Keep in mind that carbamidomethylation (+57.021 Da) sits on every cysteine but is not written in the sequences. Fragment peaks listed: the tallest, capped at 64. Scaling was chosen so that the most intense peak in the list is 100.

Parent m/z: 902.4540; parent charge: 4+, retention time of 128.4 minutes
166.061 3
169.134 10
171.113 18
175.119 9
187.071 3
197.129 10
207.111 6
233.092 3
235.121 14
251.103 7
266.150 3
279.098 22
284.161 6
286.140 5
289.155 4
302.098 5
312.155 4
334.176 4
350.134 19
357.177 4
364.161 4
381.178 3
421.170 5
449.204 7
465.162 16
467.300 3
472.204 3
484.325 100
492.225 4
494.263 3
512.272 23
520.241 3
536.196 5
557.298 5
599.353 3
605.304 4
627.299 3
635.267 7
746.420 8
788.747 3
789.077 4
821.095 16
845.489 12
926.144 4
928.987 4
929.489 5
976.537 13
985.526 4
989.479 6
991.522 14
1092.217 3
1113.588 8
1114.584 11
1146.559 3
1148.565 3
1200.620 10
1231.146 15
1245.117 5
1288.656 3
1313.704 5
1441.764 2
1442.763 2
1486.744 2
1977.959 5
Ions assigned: 484.325 -> y4+ | 512.272 -> int PVSLD | 279.098 -> int YD | 350.134 -> int AYD | 171.113 -> b2+ | 465.162 -> int YDAD | 821.095 -> y22+++ | 1231.146 -> y22++ | 235.121 -> int PH | 991.522 -> y27+++ | 976.537 -> y8+ | 845.489 -> y7+ | 1114.584 -> y9+ 13C | 1200.620 -> y10+ | 197.129 -> int PV | 169.134 -> int PV-CO | 175.119 -> y1+ | 1113.588 -> y9+ | 746.420 -> y6+ | 635.267 -> b6+ | 449.204 -> b4+ | 251.103 -> int YD-CO | 284.161 -> int PVS | 421.170 -> int AYDA | 302.098 -> int DAD | 1313.704 -> y11+ | 557.298 -> y9++ | 929.489 -> y17++ 13C | 985.526 -> y18++ | 789.077 -> y21+++ 13C | 334.176 -> b3+ | 364.161 -> int PHE | 312.155 -> int DPV | 928.987 -> y17++ | 605.304 -> int PHEQL | 926.144 -> y25+++ | 187.071 -> int DA | 266.150 -> int PVS-H2O | 467.300 -> y4-NH3+ | 599.353 -> y5+ | 520.241 -> b5+ | 1288.656 -> y23++ | 788.747 -> y21+++ | 1442.763 -> y12+ 13C | 1441.764 -> y12+
Proposed peptide: VAYDADPVSLDPHEQLSGGTLQLSHMVFDPLVR [0.99]
Formula: C160H248N42O51S
Calculated mass: 3605.7824 Da
Precursor mass error: +1.2 ppm
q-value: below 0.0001
Protein: Oligopeptide/dipeptide ABC transporter, periplasmic substrate-binding protein (SPO3774, Q5LLZ1)
Residues: 30-62
Residues whose order the peaks leave open: V1-A2, P7-V8, S9-L10, H13-Q15, S17-L21, P30-V32

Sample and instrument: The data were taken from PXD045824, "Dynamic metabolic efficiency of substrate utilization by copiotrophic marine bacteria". The study's record names Alteromonas macleodii and Ruegeria pomeroyi DSS-3. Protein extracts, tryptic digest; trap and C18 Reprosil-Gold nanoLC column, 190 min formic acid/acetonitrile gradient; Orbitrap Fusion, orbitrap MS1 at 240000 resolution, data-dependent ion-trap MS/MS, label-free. The enzyme used for digestion was trypsin. MS instrument: Orbitrap Fusion.